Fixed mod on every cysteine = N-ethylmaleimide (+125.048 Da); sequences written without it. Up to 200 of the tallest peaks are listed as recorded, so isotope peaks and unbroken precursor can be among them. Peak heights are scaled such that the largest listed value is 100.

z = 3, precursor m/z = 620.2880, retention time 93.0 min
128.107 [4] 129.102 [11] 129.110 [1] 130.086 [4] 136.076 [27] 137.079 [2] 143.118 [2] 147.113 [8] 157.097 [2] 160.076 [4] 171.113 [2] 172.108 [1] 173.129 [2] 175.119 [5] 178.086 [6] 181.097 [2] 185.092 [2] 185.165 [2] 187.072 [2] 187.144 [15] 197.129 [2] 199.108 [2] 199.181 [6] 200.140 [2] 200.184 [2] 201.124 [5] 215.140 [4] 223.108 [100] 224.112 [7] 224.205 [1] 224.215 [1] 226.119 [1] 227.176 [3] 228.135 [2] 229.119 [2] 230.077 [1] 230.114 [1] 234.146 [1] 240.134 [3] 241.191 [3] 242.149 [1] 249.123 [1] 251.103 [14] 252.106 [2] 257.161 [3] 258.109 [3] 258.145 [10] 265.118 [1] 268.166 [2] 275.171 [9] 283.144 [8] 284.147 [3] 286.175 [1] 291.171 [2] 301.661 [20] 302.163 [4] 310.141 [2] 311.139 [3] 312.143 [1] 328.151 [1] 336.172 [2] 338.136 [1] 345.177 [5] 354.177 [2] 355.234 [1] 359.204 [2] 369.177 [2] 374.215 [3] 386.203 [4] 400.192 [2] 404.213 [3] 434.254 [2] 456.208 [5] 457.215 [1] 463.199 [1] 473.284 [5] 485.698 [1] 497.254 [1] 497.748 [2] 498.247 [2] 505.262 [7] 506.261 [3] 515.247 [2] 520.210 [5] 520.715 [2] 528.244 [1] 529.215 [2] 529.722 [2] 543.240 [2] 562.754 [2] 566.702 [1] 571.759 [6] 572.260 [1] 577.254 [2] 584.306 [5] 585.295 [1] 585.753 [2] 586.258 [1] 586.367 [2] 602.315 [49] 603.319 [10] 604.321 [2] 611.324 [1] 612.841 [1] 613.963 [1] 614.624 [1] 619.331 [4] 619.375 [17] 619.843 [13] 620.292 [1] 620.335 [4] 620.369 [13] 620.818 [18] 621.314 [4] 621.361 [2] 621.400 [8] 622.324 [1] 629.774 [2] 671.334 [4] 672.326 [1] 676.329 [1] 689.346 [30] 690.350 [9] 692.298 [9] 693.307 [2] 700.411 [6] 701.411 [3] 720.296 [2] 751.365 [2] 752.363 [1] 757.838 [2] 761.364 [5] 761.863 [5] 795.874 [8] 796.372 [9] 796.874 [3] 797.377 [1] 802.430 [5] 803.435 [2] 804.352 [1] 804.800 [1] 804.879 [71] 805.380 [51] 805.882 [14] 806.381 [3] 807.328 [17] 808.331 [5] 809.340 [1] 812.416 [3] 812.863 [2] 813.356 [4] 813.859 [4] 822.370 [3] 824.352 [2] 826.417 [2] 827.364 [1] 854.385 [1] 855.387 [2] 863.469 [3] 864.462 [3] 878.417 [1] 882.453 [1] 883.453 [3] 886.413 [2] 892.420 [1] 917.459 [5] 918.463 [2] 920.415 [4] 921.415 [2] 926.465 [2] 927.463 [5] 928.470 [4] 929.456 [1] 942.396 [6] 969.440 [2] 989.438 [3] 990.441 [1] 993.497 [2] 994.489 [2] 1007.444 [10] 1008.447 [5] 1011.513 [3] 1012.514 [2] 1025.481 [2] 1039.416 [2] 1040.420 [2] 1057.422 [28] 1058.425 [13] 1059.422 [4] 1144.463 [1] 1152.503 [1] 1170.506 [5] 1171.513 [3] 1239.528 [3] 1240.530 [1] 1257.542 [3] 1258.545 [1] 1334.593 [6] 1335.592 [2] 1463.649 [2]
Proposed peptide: SYSGREFDDLSPTEQK
How sure: 0.99
Formula: C79H119N21O31 | Calculated mass: 1857.8381 Da | Error: +2.2 ppm | Share of listed intensity explained: 63% | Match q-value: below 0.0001 | Organism: Drosophila melanogaster | Measured neutral mass: 1857.842 Da | Order taken from the database: G4-F7
Fragment annotation: 223.11 is a2, 804.88 is y14++, 805.38 is y14++ isotope, 602.32 is y5, 689.35 is y6, 1057.42 is b9, 136.08 is immonium Y, 301.66 is y5++, 251.10 is b2, 805.88 is y14++ 2nd isotope, 1058.43 is b9 isotope, 129.10 is y1-H2O, 603.32 is y5 isotope, 258.15 is y2-NH3, 275.17 is y2, 796.37 is y14-NH3++, 690.35 is y6 isotope, 795.87 is y14-H2O++, 147.11 is y1, 224.11 is a2 isotope, 505.26 is y4, 942.40 is b8, 761.36 is y13++, 345.18 is y6++, 802.43 is y7, 1170.51 is b10, 201.12 is int. LS, 456.21 is int. PTEQ, 917.46 is y8, 520.21 is b9-H2O++, 584.31 is y5-H2O, 761.86 is y13++ isotope, 302.16 is y5++ isotope, 386.20 is y3-H2O, 1059.42 is b9 2nd isotope, 671.33 is y6-H2O, 130.09 is y1-NH3, 257.16 is y2-H2O, 1171.51 is b10 isotope, 796.87 is y14-NH3++ isotope, 1257.54 is b11, 1239.53 is b11-H2O, 806.38 is y14++ 3rd isotope, 258.11 is int. EQ, 404.21 is y3, 506.26 is y4 isotope, 199.11 is int. PT, 1040.42 is b9-H2O isotope, 157.10 is int. SP-CO, 137.08 is immonium Y isotope, 181.10 is int. PT-H2O, 886.41 is y15++, 252.11 is b2 isotope, 803.44 is y7 isotope, 173.13 is int. LS-CO, 310.14 is a3, 1039.42 is b9-H2O, 171.11 is int. PT-CO, 918.46 is y8 isotope, 185.09 is int. SP, 229.12 is int. DL, 529.22 is b9++, 604.32 is y5 2nd isotope, 336.17 is y6-H2O++, 520.72 is b9-H2O++ isotope, 585.75 is b10++, 529.72 is b9++ isotope, 338.14 is b3, 1258.55 is b11 isotope, 457.22 is int. PTEQ isotope, 797.38 is y14-NH3++ 2nd isotope, 328.15 is int. PTE, 1152.50 is b10-H2O, 827.36 is b7, 672.33 is y6-NH3, 230.11 is int. EQ-CO, 586.26 is b10++ isotope, 1240.53 is b11-H2O isotope

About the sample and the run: Species sampled: Drosophila melanogaster. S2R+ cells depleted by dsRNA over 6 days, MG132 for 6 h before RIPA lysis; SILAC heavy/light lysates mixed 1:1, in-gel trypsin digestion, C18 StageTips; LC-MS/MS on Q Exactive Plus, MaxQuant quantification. Sample conditions: strain: S2R+; material: cells; genotype: control knockdown (lacZ dsRNA). The proteins were cleaved with trypsin. Instrument = Q Exactive Plus; fragmentation = HCD.